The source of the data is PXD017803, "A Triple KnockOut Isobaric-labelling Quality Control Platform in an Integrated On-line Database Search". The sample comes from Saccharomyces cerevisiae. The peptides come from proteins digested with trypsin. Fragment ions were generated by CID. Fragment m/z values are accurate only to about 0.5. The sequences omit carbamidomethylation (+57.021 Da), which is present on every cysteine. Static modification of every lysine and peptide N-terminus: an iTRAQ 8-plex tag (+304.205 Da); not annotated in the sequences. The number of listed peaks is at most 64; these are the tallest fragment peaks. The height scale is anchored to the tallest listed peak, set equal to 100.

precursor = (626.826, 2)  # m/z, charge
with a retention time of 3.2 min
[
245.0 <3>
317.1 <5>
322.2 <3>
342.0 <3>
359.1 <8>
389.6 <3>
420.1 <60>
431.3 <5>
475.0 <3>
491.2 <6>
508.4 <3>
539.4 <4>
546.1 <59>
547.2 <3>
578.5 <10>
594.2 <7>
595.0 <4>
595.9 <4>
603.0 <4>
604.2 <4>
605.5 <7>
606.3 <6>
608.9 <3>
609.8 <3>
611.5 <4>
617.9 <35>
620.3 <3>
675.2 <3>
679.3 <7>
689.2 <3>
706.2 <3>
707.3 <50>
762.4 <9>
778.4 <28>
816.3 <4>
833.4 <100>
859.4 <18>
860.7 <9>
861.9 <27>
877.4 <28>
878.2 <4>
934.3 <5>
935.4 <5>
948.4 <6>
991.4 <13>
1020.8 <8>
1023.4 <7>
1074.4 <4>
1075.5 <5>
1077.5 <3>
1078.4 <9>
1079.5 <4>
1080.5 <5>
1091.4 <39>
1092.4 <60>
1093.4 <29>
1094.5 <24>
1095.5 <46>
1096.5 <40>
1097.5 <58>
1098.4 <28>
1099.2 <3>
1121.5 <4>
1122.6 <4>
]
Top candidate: DASEAVNSR
Estimated probability: 0.99
Next best: nothing close
Share of listed intensity explained: 48%
Order taken from the database: none
Interpreted peaks:
[
245.0 <3> (y2-NH3)
317.1 <5> (unknown)
322.2 <3> (unknown)
342.0 <3> (unknown)
359.1 <8> (y3-NH3)
389.6 <3> (unknown)
420.1 <60> (b1)
431.3 <5> (unknown)
475.0 <3> (unknown)
491.2 <6> (b2)
508.4 <3> (unknown)
539.4 <4> (unknown)
546.1 <59> (y5)
547.2 <3> (y5 iso1)
578.5 <10> (b3)
594.2 <7> (unknown)
595.0 <4> (unknown)
595.9 <4> (unknown)
603.0 <4> (unknown)
604.2 <4> (unknown)
605.5 <7> (unknown)
606.3 <6> (unknown)
608.9 <3> (unknown)
609.8 <3> (unknown)
611.5 <4> (unknown)
617.9 <35> (prec-H2O(2+))
620.3 <3> (unknown)
675.2 <3> (y6)
679.3 <7> (a4)
689.2 <3> (b4-H2O)
706.2 <3> (unknown)
707.3 <50> (b4)
762.4 <9> (y7)
778.4 <28> (b5)
816.3 <4> (y8-NH3)
833.4 <100> (y8)
859.4 <18> (b6-H2O)
860.7 <9> (unknown)
861.9 <27> (unknown)
877.4 <28> (b6)
878.2 <4> (b6 iso1)
934.3 <5> (unknown)
935.4 <5> (unknown)
948.4 <6> (unknown)
991.4 <13> (b7)
1020.8 <8> (unknown)
1023.4 <7> (unknown)
1074.4 <4> (unknown)
1075.5 <5> (unknown)
1077.5 <3> (unknown)
1078.4 <9> (b8)
1079.5 <4> (b8 iso1)
1080.5 <5> (unknown)
1091.4 <39> (unknown)
1092.4 <60> (unknown)
1093.4 <29> (unknown)
1094.5 <24> (unknown)
1095.5 <46> (unknown)
1096.5 <40> (unknown)
1097.5 <58> (unknown)
1098.4 <28> (unknown)
1099.2 <3> (unknown)
1121.5 <4> (unknown)
1122.6 <4> (unknown)
]